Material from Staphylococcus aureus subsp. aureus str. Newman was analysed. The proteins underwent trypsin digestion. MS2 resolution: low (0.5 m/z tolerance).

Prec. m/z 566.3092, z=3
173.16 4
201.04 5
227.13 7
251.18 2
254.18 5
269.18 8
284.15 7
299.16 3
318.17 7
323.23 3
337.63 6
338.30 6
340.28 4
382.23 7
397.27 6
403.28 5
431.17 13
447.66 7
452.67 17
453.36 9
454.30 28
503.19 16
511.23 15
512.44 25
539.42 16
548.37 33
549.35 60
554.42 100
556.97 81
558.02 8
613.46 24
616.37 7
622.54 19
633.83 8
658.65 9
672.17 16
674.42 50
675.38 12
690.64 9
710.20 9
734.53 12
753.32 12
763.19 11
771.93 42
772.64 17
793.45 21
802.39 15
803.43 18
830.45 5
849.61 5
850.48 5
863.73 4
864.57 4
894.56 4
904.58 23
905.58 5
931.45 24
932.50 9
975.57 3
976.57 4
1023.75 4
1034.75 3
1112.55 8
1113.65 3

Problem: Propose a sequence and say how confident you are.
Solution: K(+8.01)FGILPETEYEINK(+8.01) (confidence 0.99)

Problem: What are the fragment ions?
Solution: y2-H2O = 251.18, y2 = 269.18, b3-H2O = 323.23, y3 = 382.23, b7++ = 397.27, y7++ = 452.67, b4 = 454.30, y4 = 511.23, b9++ = 512.44, a5 = 539.42, b5-H2O = 549.35, y9-H2O++ = 556.97, y10-H2O++ = 613.46, y10++ = 622.54, b11++ = 658.65, y5 = 674.42, y5 isotope = 675.38, b13++ = 771.93, b7 = 793.45, y6 = 803.43, b8 = 894.56, y7 = 904.58, y7 isotope = 905.58, y9-H2O = 1112.55, y9-H2O isotope = 1113.65

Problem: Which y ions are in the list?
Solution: y2, y3, y4, y5, y6, y7 and y10.

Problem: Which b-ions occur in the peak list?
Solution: b4, b7, b8, b9, b11 and b13.

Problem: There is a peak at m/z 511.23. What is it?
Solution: What appears at m/z 511.23 is y4, namely the last 4 residues (EINK), charge 1+.